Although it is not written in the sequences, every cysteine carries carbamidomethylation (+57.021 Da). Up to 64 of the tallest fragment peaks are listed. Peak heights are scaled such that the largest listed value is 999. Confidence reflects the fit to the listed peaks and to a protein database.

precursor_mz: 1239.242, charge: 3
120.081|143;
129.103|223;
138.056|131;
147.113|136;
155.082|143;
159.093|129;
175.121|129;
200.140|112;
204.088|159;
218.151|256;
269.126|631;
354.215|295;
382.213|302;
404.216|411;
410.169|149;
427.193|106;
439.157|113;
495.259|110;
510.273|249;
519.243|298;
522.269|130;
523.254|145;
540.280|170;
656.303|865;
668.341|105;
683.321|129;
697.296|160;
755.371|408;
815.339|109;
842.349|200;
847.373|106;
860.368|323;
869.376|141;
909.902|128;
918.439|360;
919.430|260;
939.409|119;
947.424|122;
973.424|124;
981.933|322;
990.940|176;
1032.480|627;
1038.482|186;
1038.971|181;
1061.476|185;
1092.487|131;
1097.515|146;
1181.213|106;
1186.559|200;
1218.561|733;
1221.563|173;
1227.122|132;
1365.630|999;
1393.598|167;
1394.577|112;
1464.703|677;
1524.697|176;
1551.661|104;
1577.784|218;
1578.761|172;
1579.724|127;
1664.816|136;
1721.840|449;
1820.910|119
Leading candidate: ASPGNIQGCDLHEGDWGTVGSIVFWNYVHDGEAK
How sure: 99%
Other candidates: n/a
Calculated monoisotopic mass: 3714.6798 Da
Matched intensity: 72%
Bonds covered: 21 of 33
Stretches of unproven order: A1-S2, P3-N5, G8-D15, G17-T18, G31-E32
Fragment annotation: 147.113 -> y1 +K | 218.151 -> y2 +A | 404.216 -> y4 +GE | 519.243 -> y5 +D | 656.303 -> y6 +H | 755.371 -> y7 +V | 918.439 -> y8 +Y | 1032.480 -> y9 +N | 1218.561 -> y10 +W | 1365.630 -> y11 +F | 683.321 -> y11++ | 1464.703 -> y12 +V | 1577.784 -> y13 +I | 1664.816 -> y14 +S | 1721.840 -> y15 +G | 1820.910 -> y16 +V | 1524.697 -> y27++ | 1186.559 -> y32+++ | 427.193 -> b5 | 540.280 -> b6 +I | 668.341 -> b7 +Q | 1551.661 -> b15 | 869.376 -> b16++ +W | 129.103 -> y1-H2O | 200.140 -> y2-H2O | 1579.724 -> y28-H2O++ | 410.169 -> b5-NH3 | 522.269 -> b6-H2O | 523.254 -> b6-NH3 | 860.368 -> b16-H2O++ | 939.409 -> b18-H2O++ | 155.082 -> int. PG | 269.126 -> int. PGN | 382.213 -> int. PGNI | 439.157 -> int. HEGD | 510.273 -> int. PGNIQ | 120.081 -> immonium F | 159.093 -> immonium W

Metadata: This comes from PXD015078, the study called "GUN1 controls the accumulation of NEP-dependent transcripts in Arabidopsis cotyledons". Species: Arabidopsis thaliana. The sample: strain: Col-0; genotype: wild type; material: seedlings (cotyledons); treatment: none (no lincomycin); time: 6 days after sowing; extract: soluble protein fraction. The peptides result from digestion with trypsin. Tandem mass spectra were obtained on Q Exactive.